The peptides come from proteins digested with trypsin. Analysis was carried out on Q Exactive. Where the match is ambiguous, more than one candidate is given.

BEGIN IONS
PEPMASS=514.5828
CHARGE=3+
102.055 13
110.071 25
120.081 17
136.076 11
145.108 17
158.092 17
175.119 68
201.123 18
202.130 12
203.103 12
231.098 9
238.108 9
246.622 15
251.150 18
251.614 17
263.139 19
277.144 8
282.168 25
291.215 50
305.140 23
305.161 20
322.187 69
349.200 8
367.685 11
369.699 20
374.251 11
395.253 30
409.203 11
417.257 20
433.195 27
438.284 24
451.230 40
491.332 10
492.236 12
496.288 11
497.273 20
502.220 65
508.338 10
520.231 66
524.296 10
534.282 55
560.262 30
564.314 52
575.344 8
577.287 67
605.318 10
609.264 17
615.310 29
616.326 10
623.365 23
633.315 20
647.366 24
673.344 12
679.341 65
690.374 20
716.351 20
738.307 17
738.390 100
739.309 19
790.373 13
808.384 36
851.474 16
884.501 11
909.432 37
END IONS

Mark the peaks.
- 102.055: imm E
- 120.081: imm F
- 145.108: cleaved tag
- 158.092: y1-NH3
- 175.119: y1
- 201.123: int(SL)
- 203.103: int(TE-CO)
- 231.098: int(TE)
- 277.144: a1
- 305.140: b1
- 305.161: y2-NH3
- 322.187: y2
- 433.195: b2
- 451.230: y3
- 492.236: a3
- 502.220: b3-H2O
- 520.231: b3
- 564.314: y4
- 605.318: a4
- 615.310: b4-H2O
- 633.315: b4
- 679.341: y5
- 716.351: b5-H2O
- 790.373: y6-H2O
- 808.384: y6
- 909.432: y7

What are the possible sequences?
[iTRAQ4plex]-C[Carbamidomethyl]QSLTEDLEFR
Confidence: very strong

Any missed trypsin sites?
Missed sites: 0.

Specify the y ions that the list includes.
y1, y2, y3, y4, y5, y6 and y7.